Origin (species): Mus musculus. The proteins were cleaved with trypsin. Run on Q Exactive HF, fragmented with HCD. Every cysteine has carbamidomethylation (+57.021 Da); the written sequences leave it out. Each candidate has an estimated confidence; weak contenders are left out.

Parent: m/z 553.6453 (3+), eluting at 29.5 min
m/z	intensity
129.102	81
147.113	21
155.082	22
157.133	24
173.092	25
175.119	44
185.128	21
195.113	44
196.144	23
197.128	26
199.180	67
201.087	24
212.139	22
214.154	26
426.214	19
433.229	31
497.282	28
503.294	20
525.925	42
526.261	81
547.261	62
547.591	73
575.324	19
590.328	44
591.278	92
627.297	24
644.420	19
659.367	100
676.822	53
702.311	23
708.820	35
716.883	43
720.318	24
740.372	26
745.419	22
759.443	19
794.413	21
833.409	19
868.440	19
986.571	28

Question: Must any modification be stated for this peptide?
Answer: None.

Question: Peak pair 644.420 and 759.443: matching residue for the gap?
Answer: The observed gap, 115.023, agrees with the residue mass of aspartate (D), 115.027.

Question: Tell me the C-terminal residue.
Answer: It is arginine (R).

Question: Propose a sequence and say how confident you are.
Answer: ILDPAYQVDKGGKVR
Conf.: very strong

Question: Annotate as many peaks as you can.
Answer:
- y1, 175.119
- a2, 199.180
- y10 2+, 575.324
- y6, 644.420
- y12 2+, 659.367
- y13 2+, 716.883
- y7, 759.443
- y9, 986.571

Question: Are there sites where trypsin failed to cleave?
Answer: Missed sites: 2, after K10 and K13.

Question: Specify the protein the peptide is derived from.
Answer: Myosin-binding protein C, slow-type (Mybpc1, A0A571BEN1), residues 244 to 258.